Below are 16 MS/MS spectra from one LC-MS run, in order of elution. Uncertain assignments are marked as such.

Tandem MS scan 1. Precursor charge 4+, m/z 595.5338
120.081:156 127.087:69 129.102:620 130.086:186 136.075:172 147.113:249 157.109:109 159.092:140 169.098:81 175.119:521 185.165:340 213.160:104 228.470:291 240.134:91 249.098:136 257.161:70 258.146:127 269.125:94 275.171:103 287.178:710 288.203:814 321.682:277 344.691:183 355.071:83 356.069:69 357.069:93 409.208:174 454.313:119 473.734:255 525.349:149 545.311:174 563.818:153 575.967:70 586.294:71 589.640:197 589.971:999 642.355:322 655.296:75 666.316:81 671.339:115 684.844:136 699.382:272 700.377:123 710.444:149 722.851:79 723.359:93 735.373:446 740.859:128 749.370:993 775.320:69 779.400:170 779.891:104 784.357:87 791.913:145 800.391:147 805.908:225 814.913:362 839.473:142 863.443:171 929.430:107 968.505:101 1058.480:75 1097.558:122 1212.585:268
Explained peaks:
| m/z | ion |
|---|---|
| 147.113 | y1 |
| 275.171 | y2 |
| 545.311 | y5 |
| 642.355 | y6 |
| 321.682 | y6 2+ |
| 699.382 | y7 |
| 213.160 | b2 |
| 655.296 | b11 2+ |
| 129.102 | y1-H2O |
| 130.086 | y1-NH3 |
| 257.161 | y2-H2O |
| 258.146 | y2-NH3 |
| 775.320 | b13-H2O 2+ |
| 185.165 | a2 |
| 136.075 | imm. Y |
Ranking: {"VLQHYQESDKGEELGPGNVQK with an aluminium ion in place of three protons (+23.958 Da) (unlocalised)": 0.40}
Measured neutral mass: 2378.106 Da

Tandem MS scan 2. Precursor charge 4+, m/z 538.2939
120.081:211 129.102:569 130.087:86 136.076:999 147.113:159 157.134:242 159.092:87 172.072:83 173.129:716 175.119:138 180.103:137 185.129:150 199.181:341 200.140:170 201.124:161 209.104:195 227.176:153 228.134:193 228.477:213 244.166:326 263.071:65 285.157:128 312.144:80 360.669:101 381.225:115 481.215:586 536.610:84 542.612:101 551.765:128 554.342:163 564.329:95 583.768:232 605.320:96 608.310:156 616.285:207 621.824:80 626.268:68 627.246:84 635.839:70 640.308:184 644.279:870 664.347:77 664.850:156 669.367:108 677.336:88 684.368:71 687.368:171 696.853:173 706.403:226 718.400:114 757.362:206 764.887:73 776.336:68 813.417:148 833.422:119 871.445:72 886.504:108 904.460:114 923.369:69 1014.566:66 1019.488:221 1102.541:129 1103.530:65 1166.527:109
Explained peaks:
| m/z | ion |
|---|---|
| 147.113 | y1 |
| 669.367 | y6 |
| 621.824 | y12 2+ |
| 764.887 | y15 2+ |
| 813.417 | y16 2+ |
| 542.612 | y16 3+ |
| 185.129 | b2 |
| 129.102 | y1-H2O |
| 130.087 | y1-NH3 |
| 677.336 | y13-NH3 2+ |
| 157.134 | a2 |
Ranking: {"ALLNLPGTQTSGEAKDGPPK(fo)K": 0.30}
Measured neutral mass: 2149.146 Da

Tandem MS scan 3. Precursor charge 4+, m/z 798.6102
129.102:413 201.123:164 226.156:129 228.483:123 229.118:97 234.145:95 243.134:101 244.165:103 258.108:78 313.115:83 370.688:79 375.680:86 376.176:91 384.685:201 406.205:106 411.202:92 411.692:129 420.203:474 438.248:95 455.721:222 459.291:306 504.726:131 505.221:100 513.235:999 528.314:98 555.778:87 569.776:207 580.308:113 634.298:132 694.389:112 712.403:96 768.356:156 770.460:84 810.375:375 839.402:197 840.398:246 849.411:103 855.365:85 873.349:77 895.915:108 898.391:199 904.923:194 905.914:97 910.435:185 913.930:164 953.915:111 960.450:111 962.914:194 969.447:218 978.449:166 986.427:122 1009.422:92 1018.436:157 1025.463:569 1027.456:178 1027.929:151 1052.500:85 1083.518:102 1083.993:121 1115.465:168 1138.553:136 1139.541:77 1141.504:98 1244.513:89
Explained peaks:
| m/z | ion |
|---|---|
| 234.145 | y2 |
| 459.291 | y4 |
| 810.375 | y7 |
| 1052.500 | y9 |
| 898.391 | y15 2+ |
| 962.914 | y16 2+ |
| 1141.504 | y19 2+ |
| 438.248 | b4 |
| 768.356 | b7 |
| 384.685 | b7 2+ |
| 839.402 | b8 |
| 420.203 | b8 2+ |
| 910.435 | b9 |
| 455.721 | b9 2+ |
| 1025.463 | b10 |
| 513.235 | b10 2+ |
| 1138.553 | b11 |
| 569.776 | b11 2+ |
| 634.298 | b12 2+ |
| 129.102 | y1-H2O |
| 528.314 | y5-H3PO4 |
| 712.403 | y7-H3PO4 |
| 849.411 | y15-H3PO4 2+ |
| 913.930 | y16-H3PO4 2+ |
| 953.915 | y16-H2O 2+ |
| 978.449 | y17-H3PO4 2+ |
| 1018.436 | y17-H2O 2+ |
| 375.680 | b7-H2O 2+ |
| 376.176 | b7-NH3 2+ |
| 411.202 | b8-H2O 2+ |
| 411.692 | b8-NH3 2+ |
| 504.726 | b10-NH3 2+ |
| 201.123 | internal-DL-CO |
| 226.156 | internal-PK |
| 229.118 | internal-DL |
| 243.134 | internal-LE |
| 258.108 | internal-AAD |
Ranking: {"KTAHNSEAADLEESFNEHELEPSS(ph)PKSK": 0.85}
Modifications: phosphorylation on S24
Calculated mass: 3190.4092 Da
Explained intensity: 69%
Measured neutral mass: 3190.412 Da
Residues whose order the peaks leave open: K1-H4, N5-E7, S14-E19, L20-E21, P22-S24, P25-K26, S27-K28

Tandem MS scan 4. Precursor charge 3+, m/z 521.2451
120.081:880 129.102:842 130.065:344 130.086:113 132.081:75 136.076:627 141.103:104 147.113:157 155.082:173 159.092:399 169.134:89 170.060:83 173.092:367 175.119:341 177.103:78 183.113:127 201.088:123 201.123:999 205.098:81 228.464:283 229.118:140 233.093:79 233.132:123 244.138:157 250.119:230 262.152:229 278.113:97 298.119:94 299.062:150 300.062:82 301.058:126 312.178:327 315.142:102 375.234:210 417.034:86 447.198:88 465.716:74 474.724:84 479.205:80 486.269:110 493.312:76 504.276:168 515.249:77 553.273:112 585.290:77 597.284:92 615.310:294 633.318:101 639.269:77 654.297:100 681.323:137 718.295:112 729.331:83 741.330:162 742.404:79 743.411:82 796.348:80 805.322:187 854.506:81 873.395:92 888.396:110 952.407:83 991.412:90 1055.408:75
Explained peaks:
| m/z | ion |
|---|---|
| 175.119 | y1 |
| 262.152 | y2 |
| 375.234 | y3 |
| 504.276 | y4 |
| 474.724 | y7 2+ |
| 681.323 | y10 2+ |
| 201.088 | b2 |
| 244.138 | y2-H2O |
| 486.269 | y4-H2O |
| 639.269 | y5-H2O |
| 465.716 | y7-H2O 2+ |
| 173.092 | a2 |
| 515.249 | precursor-H2O 3+ |
| 136.076 | imm. Y |
| 159.092 | imm. W |
Ranking: {"AEWQVYKEEISR + an aluminium ion in place of three protons (+23.958 Da) (site open)": 0.90}
Measured neutral mass: 1560.713 Da

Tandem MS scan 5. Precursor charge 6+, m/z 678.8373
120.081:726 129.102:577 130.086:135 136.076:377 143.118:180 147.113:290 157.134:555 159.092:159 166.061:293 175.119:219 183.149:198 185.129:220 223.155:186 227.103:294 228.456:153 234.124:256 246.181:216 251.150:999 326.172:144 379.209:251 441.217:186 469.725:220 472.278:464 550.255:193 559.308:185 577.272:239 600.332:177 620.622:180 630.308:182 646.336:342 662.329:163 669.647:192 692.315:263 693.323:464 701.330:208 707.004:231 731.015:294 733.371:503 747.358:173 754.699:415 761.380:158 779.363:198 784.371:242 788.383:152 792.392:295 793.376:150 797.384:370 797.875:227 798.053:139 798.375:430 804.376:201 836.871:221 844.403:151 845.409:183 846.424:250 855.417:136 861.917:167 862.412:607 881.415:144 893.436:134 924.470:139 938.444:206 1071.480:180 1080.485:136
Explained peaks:
| m/z | ion |
|---|---|
| 175.119 | y1 |
| 550.255 | y6 |
| 784.371 | y8 |
| 881.415 | y9 |
| 441.217 | y9 2+ |
| 938.444 | y10 |
| 469.725 | y10 2+ |
| 577.272 | y12 2+ |
| 692.315 | y14 2+ |
| 797.384 | y16 2+ |
| 185.129 | b2 |
| 731.015 | b20 3+ |
| 754.699 | b21 3+ |
| 792.392 | b22 3+ |
| 788.383 | y16-H2O 2+ |
| 157.134 | a2 |
| 120.081 | imm. F |
Ranking: {"ALSGPEPAKDNVEDRTPEHFALVPLTESQGPPHSGSGSR picked at isotope +1": 0.85}
Modifications: none
Calculated mass: 4065.9780 Da
Explained intensity: 29%
Measured neutral mass: 4066.980 Da (M+1 peak)
Residues whose order the peaks leave open: A1-L2, S3-F20, P24-L25, T26-E27, S28-Q29, P32-H33, S34-S38

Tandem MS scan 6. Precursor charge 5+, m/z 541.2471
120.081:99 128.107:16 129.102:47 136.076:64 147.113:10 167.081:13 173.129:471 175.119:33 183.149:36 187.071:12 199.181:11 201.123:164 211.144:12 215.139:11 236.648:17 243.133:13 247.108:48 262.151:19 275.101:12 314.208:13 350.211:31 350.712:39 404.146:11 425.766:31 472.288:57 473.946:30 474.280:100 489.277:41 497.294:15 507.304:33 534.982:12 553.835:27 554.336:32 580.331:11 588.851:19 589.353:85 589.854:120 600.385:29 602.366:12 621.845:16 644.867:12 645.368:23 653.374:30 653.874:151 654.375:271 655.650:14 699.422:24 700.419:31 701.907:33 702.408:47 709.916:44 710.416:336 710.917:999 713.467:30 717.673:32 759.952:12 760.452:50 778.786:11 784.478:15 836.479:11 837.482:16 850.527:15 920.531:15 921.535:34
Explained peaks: no ion series assigned
Ranking: no confident match
Measured neutral mass: 2701.199 Da

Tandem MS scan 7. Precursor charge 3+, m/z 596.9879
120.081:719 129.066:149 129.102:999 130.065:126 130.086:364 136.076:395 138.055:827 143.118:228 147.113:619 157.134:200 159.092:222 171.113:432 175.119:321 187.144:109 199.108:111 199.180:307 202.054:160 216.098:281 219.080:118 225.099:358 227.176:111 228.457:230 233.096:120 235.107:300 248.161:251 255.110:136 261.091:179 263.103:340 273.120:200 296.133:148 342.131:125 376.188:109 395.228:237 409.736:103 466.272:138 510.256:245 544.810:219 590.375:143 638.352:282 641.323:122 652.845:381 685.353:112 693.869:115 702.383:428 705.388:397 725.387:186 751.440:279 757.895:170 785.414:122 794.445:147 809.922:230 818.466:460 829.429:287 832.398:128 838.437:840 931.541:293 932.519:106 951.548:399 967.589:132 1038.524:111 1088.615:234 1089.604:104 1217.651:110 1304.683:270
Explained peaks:
| m/z | ion |
|---|---|
| 147.113 | y1 |
| 248.161 | y2 |
| 395.228 | y3 |
| 510.256 | y4 |
| 638.352 | y5 |
| 751.440 | y6 |
| 951.548 | y8 |
| 1088.615 | y9 |
| 544.810 | y9 2+ |
| 1217.651 | y10 |
| 1304.683 | y11 |
| 652.845 | y11 2+ |
| 702.383 | y12 2+ |
| 809.922 | y14 2+ |
| 838.437 | y15 2+ |
| 171.113 | b2 |
| 1038.524 | b10 |
| 129.102 | y1-H2O |
| 130.086 | y1-NH3 |
| 693.869 | y12-NH3 2+ |
| 757.895 | y13-NH3 2+ |
| 829.429 | y15-H2O 2+ |
| 143.118 | a2 |
| 199.180 | internal-II-CO |
| 216.098 | internal-SQ |
| 225.099 | internal-HS |
| 227.176 | internal-II |
| 235.107 | internal-DF-CO |
| 255.110 | internal-GSQ-H2O |
| 263.103 | internal-DF |
| 273.120 | internal-GSQ |
| 120.081 | imm. F |
Ranking: {"IGSQVSEHSIIKDFTK": 0.99}
Modifications: none
Calculated mass: 1787.9418 Da
Explained intensity: 62%
Measured neutral mass: 1787.942 Da
Residues whose order the peaks leave open: S3-Q4, S9-I10

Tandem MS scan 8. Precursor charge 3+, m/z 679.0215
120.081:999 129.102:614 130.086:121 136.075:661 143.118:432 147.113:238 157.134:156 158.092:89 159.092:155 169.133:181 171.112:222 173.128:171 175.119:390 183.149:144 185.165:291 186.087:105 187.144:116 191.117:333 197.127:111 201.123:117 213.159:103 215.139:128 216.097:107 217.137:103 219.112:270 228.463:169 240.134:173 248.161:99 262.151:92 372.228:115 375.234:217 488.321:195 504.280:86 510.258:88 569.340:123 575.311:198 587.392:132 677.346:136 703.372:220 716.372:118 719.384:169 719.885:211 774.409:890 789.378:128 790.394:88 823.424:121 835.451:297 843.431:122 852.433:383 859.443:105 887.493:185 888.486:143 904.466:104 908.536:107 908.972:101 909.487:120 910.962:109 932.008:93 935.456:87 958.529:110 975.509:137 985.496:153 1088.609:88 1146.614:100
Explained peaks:
| m/z | ion |
|---|---|
| 147.113 | y1 |
| 248.161 | y2 |
| 510.258 | y4 |
| 1088.609 | y9 |
| 716.372 | y12 2+ |
| 852.433 | y15 2+ |
| 908.972 | y16 2+ |
| 219.112 | b2 |
| 703.372 | b7 |
| 129.102 | y1-H2O |
| 130.086 | y1-NH3 |
| 843.431 | y15-H2O 2+ |
| 191.117 | a2 |
| 504.280 | internal-IKDF |
| 120.081 | imm. F |
Ranking: {"FAIGSQVS(fo)EHSIIKDFTK": 0.35}
Measured neutral mass: 2034.043 Da

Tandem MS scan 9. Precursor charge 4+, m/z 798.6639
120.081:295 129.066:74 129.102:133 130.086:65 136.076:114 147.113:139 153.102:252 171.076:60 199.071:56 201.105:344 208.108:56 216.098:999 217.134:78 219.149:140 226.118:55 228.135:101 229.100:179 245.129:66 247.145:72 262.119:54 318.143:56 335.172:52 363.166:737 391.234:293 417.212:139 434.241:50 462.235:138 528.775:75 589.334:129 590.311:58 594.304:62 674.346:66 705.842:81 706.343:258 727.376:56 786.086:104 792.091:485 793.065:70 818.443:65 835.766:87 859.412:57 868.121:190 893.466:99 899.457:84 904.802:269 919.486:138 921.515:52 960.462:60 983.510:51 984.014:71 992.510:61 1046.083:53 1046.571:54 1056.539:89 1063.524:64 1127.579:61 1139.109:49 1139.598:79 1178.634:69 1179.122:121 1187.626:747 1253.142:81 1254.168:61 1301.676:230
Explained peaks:
| m/z | ion |
|---|---|
| 147.113 | y1 |
| 391.234 | y3 |
| 589.334 | y5 |
| 818.443 | y7 |
| 919.486 | y8 |
| 1056.539 | y9 |
| 528.775 | y9 2+ |
| 1127.579 | y10 |
| 727.376 | y13 2+ |
| 1046.083 | y19 2+ |
| 1139.109 | y21 2+ |
| 792.091 | y22 3+ |
| 1253.142 | y23 2+ |
| 835.766 | y23 3+ |
| 1301.676 | y24 2+ |
| 868.121 | y24 3+ |
| 216.098 | b2 |
| 363.166 | b3 |
| 462.235 | b4 |
| 129.102 | y1-H2O |
| 130.086 | y1-NH3 |
| 1178.634 | y22-H2O 2+ |
| 1179.122 | y22-NH3 2+ |
| 199.071 | b2-NH3 |
| 335.172 | a3 |
| 434.241 | a4 |
| 201.105 | internal-PM-CO |
| 217.134 | internal-PF-CO |
| 219.149 | internal-FV-CO |
| 226.118 | internal-QP |
| 228.135 | internal-VQ |
| 229.100 | internal-PM |
| 245.129 | internal-PF |
| 247.145 | internal-FV |
| 262.119 | internal-NF |
| 120.081 | imm. F |
Ranking: {"TNFVQPMPGEGLR(me)PSLPTQAHTTQPTPFK": 0.70, "TNFVQPMPGE(me)GLRPSLPTQAHTTQPTPFK": 0.10}
Positional isomers that this scan does not fully resolve.
Measured neutral mass: 3190.626 Da

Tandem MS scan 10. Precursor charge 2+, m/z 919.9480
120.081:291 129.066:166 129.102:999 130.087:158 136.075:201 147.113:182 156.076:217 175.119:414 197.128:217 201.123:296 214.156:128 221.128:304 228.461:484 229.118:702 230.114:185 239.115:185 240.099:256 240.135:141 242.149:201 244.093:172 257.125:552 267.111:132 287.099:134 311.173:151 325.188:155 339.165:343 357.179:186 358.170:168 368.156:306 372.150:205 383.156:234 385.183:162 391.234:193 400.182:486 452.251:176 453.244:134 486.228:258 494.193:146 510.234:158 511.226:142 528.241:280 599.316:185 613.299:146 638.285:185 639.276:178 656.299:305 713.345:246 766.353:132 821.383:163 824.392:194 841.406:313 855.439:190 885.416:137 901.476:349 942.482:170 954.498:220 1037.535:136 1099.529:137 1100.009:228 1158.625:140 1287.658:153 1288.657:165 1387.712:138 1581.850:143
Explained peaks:
| m/z | ion |
|---|---|
| 287.099 | y3 |
| 400.182 | y4 |
| 528.241 | y5 |
| 656.299 | y6 |
| 885.416 | y8 |
| 229.118 | b2 |
| 713.345 | b6 |
| 841.406 | b7 |
| 954.498 | b8 |
| 383.156 | y4-NH3 |
| 639.276 | y6-NH3 |
| 1037.535 | b9-H2O |
| 201.123 | a2 |
| 339.165 | internal-QLN(-nh3) |
| 357.179 | internal-IDQ |
| 358.170 | internal-TQQ |
| 372.150 | internal-DQQ |
| 385.183 | internal-QQQ |
| 486.228 | internal-TQQQ |
Ranking: {"VEIDQQQLTQQQLN(-nh3)GN": 0.40, "VEIDQQQLTQQQLNGN(-nh3)": 0.35}
Positional isomers that this scan does not fully resolve.
Measured neutral mass: 1837.881 Da

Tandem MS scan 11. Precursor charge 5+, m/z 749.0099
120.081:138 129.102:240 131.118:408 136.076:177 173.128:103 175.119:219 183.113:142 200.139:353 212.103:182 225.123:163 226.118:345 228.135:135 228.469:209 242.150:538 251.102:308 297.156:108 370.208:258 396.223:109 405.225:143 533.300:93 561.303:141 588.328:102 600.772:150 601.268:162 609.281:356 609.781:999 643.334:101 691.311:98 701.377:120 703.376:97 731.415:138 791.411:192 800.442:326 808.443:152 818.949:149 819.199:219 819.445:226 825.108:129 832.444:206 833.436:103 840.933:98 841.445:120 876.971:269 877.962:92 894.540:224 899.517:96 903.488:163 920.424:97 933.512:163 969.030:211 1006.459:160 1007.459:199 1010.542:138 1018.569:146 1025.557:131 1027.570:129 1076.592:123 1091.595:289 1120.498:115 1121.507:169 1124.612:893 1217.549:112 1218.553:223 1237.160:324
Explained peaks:
| m/z | ion |
|---|---|
| 175.119 | y1 |
| 561.303 | y5 |
| 832.444 | y8 |
| 808.443 | y16 2+ |
| 876.971 | y17 2+ |
| 933.512 | y18 2+ |
| 969.030 | y19 2+ |
| 1018.569 | y20 2+ |
| 1124.612 | y22 2+ |
| 1237.160 | y24 2+ |
| 825.108 | y24 3+ |
| 1091.595 | y32 3+ |
| 242.150 | b2 |
| 370.208 | b3 |
| 225.123 | b2-NH3 |
| 228.135 | internal-GLG |
| 297.156 | internal-PQA |
| 396.223 | internal-PQAV |
| 405.225 | internal-PGLH |
Ranking: {"LQQVPGLHPQAVPQPDVALHARPATSTVTGLGLS(fo)TR": 0.25, "LQQVPGLHPQAVPQPDVALHARPATSTVTGLGLST(fo)R": 0.10}
Positional isomers that this scan does not fully resolve.
Measured neutral mass: 3740.013 Da

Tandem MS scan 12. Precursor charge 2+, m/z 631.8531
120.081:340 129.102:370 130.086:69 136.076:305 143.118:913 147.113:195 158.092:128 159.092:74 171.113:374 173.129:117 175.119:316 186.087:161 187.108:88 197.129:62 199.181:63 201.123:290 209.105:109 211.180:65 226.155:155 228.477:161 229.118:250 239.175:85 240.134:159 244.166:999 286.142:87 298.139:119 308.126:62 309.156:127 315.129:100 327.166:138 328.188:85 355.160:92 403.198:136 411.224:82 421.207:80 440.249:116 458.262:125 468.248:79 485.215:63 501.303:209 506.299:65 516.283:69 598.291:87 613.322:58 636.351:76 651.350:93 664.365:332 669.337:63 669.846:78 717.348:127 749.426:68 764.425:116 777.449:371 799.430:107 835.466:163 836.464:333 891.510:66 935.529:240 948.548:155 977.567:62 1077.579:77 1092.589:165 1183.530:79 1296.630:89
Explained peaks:
| m/z | ion |
|---|---|
| 147.113 | y1 |
| 244.166 | y2 |
| 501.303 | y5 |
| 664.365 | y6 |
| 777.449 | y7 |
| 977.567 | y9 |
| 1092.589 | y10 |
| 171.113 | b2 |
| 286.142 | b3 |
| 129.102 | y1-H2O |
| 130.086 | y1-NH3 |
| 226.155 | y2-H2O |
| 355.160 | b4-H2O |
| 468.248 | b5-H2O |
| 143.118 | a2 |
| 308.126 | internal-YGS |
| 421.207 | internal-LYGS |
| 136.076 | imm. Y |
Ranking: {"GLS(fo)SLLYGSIPK": 0.75, "GLSS(fo)LLYGSIPK": 0.15}
Positional isomers that this scan does not fully resolve.
Measured neutral mass: 1261.692 Da

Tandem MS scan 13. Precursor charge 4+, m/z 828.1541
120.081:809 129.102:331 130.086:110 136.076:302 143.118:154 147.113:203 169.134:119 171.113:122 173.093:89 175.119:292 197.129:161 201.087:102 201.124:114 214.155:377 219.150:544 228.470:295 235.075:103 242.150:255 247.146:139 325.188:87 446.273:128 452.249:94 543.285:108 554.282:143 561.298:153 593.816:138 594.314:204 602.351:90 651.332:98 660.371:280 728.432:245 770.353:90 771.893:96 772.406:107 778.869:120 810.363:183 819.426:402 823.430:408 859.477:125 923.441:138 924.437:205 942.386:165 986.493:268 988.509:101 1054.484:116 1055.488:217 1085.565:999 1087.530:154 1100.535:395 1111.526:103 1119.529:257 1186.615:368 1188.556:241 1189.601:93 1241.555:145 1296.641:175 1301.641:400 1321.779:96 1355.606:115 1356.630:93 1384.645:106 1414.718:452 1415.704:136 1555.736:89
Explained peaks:
| m/z | ion |
|---|---|
| 147.113 | y1 |
| 602.351 | y5 |
| 1186.615 | y10 |
| 593.816 | y10 2+ |
| 1356.630 | y23 2+ |
| 173.093 | b3 2+ |
| 778.869 | b13 2+ |
| 1119.529 | b19 2+ |
| 1241.555 | b21 2+ |
| 129.102 | y1-H2O |
| 130.086 | y1-NH3 |
| 770.353 | b13-NH3 2+ |
Ranking: {"TDKPRQEDKDDLDVTELTNEDLLDQLVK with an aluminium ion in place of three protons (+23.958 Da); the site is not settled": 0.40}
Measured neutral mass: 3308.587 Da

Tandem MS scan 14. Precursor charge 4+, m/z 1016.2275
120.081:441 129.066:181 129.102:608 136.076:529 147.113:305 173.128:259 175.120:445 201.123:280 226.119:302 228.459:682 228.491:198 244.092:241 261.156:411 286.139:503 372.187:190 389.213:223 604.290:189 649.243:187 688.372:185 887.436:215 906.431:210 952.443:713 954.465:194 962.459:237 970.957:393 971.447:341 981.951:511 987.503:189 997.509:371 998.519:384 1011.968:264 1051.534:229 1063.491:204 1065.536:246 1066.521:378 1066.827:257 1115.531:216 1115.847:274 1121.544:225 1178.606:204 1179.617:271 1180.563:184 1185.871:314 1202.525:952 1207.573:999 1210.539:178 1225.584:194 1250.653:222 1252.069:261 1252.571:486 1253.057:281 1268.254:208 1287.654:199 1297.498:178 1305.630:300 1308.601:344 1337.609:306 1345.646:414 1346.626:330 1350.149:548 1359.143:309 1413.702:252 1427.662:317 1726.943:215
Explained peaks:
| m/z | ion |
|---|---|
| 147.113 | y1 |
| 261.156 | y2 |
| 389.213 | y3 |
| 1207.573 | y10 |
| 604.290 | y10 2+ |
| 981.951 | b16 2+ |
| 1063.491 | b17 2+ |
| 1202.525 | b19 2+ |
| 1252.069 | b20 2+ |
| 1308.601 | b21 2+ |
| 1359.143 | b22 2+ |
| 906.431 | b22 3+ |
| 1427.662 | b23 2+ |
| 129.102 | y1-H2O |
| 372.187 | y3-NH3 |
| 962.459 | y8-NH3 |
| 1350.149 | b22-H2O 2+ |
| 120.081 | imm. F |
| 136.076 | imm. Y |
| 1252.571 | b20 2+ 13C |
Ranking: {"FSWPFREPVTRDEAEDYYDVITHPMDFQTVQNK picked at isotope +1": 0.90}
Modifications: none
Calculated mass: 4059.8738 Da
Explained intensity: 40%
Measured neutral mass: 4060.881 Da (M+1 peak)
Residues whose order the peaks leave open: F1-D16, Y18-D19, P24-V30

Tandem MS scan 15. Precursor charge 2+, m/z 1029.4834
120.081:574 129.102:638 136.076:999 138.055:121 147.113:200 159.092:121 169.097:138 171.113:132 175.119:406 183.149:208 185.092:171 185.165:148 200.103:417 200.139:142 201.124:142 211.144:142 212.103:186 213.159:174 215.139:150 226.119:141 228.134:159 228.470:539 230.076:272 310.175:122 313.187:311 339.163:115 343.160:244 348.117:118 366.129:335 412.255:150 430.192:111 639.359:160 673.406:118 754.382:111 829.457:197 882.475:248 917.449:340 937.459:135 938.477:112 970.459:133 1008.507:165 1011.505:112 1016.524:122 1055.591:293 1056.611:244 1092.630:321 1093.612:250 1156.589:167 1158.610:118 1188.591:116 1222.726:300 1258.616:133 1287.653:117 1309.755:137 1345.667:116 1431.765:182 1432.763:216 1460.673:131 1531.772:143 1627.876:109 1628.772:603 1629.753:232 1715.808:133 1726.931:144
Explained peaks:
| m/z | ion |
|---|---|
| 175.119 | y1 |
| 639.359 | y5 |
| 754.382 | y6 |
| 917.449 | y7 |
| 1016.524 | y8 |
| 1258.616 | y11 |
| 1345.667 | y12 |
| 1460.673 | y13 |
| 1628.772 | y15 |
| 1715.808 | y16 |
| 230.076 | b2 |
| 343.160 | b3 |
| 430.192 | b4 |
| 120.081 | imm. F |
| 136.076 | imm. Y |
Ranking: {"NDLSPAS(fo)SGNAVYDFFIGR": 0.85, "NDLSPASS(fo)GNAVYDFFIGR": 0.05}
Positional isomers that this scan does not fully resolve.
Modifications: formylation on S7
Calculated mass: 2056.9490 Da
Explained intensity: 32%
Measured neutral mass: 2056.952 Da
Residues whose order the peaks leave open: N1-D2, P5-A6, G9-A11, F15-G18

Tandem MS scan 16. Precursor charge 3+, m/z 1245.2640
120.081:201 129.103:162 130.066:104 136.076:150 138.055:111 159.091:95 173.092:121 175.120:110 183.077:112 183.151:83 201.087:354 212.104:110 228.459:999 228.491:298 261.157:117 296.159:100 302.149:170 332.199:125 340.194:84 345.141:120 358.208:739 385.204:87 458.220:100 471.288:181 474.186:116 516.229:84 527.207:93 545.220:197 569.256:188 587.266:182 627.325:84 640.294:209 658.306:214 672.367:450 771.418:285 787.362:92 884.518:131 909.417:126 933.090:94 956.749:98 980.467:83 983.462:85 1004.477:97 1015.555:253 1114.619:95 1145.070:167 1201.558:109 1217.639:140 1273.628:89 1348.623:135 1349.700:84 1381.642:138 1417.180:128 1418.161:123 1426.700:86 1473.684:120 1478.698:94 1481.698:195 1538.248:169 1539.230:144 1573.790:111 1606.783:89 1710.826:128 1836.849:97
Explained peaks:
| m/z | ion |
|---|---|
| 261.157 | y2 |
| 358.208 | y3 |
| 471.288 | y4 |
| 672.367 | y6 |
| 884.518 | y8 |
| 1015.555 | y9 |
| 1114.619 | y10 |
| 1217.639 | y11 |
| 1606.783 | y14 |
| 1836.849 | y16 |
| 1145.070 | y20 2+ |
| 1381.642 | y24 2+ |
| 1417.180 | y25 2+ |
| 1538.248 | y27 2+ |
| 201.087 | b2 |
| 516.229 | b5 |
| 587.266 | b6 |
| 658.306 | b7 |
| 1201.558 | b12 |
| 1481.698 | b27 2+ |
| 129.103 | y1-H2O |
| 183.077 | b2-H2O |
| 296.159 | b3-H2O |
| 569.256 | b6-H2O |
| 640.294 | b7-H2O |
| 1004.477 | b19-H2O 2+ |
| 173.092 | a2 |
| 212.104 | internal-PN |
| 345.141 | internal-TEN |
| 474.186 | internal-TENE |
Ranking: {"EAISDAALEATENEPLNKETEEMCVMLVSNLPNK picked at isotope +1": 0.99}
Modifications: none
Calculated mass: 3731.7580 Da
Explained intensity: 51%
Measured neutral mass: 3732.770 Da (M+1 peak)
Residues whose order the peaks leave open: E1-A2, I3-D5, L8-E9, T11-E12, N13-E14, P15-K18, E19-T20, E21-M23, S29-N30, N33-K34

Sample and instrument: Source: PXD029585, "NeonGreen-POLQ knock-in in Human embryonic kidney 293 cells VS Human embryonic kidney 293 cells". Origin (species): Homo sapiens. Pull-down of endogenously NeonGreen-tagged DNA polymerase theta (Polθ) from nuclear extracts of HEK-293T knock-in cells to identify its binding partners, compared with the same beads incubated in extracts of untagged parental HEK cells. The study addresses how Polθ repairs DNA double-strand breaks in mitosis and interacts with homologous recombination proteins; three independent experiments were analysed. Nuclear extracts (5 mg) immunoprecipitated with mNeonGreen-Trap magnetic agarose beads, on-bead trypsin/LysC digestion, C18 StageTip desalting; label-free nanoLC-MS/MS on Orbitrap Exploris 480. Sample conditions: strain: HEK-293T; material: nuclear extract; extract: mNeonGreen-Trap immunoprecipitation. Digested with trypsin. The mass spectrometer used was Orbitrap Exploris 480, with HCD as the fragmentation method.